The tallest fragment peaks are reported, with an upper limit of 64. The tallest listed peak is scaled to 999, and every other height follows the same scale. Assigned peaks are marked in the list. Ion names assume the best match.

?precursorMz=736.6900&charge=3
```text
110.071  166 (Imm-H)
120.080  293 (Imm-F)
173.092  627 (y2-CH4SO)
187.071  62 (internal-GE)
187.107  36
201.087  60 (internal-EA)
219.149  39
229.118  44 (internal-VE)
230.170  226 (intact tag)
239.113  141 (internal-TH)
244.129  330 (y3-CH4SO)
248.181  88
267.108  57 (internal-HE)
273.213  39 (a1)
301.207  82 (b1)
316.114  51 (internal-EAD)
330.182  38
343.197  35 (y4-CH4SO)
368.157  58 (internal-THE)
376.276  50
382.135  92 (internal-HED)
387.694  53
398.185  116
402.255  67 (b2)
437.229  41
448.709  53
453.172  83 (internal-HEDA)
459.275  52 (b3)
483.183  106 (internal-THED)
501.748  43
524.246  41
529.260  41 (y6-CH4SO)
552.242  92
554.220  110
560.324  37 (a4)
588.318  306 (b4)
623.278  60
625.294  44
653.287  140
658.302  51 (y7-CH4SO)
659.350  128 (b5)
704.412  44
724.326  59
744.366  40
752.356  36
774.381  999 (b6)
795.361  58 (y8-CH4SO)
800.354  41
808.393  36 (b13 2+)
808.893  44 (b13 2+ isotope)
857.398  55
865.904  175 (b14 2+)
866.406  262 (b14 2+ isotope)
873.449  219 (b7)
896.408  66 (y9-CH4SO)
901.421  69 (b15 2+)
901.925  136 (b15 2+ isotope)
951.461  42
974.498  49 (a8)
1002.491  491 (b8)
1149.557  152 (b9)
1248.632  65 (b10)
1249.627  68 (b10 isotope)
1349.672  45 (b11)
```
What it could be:
- (+229.16)-ATGEADVEFVTHEDAVAAM(+15.99)	fairly confident
PTMs: a TMT 6/10/11-plex tag on the N-terminus and oxidation on M19
Formula: C91[13C]4H147N22[15N]O35S
Matched intensity: 82%
Backbone bonds with an ion: 14 of 18

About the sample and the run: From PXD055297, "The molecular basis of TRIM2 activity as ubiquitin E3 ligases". Species in the dataset: Homo sapiens and Mus musculus. Sample details: method: TMT isobaric labelling, high pH reversed-phase fractionation, nanoLC-MS/MS DDA; fraction: fraction 3. Proteolysis was carried out with trypsin. Tandem mass spectra were obtained by HCD.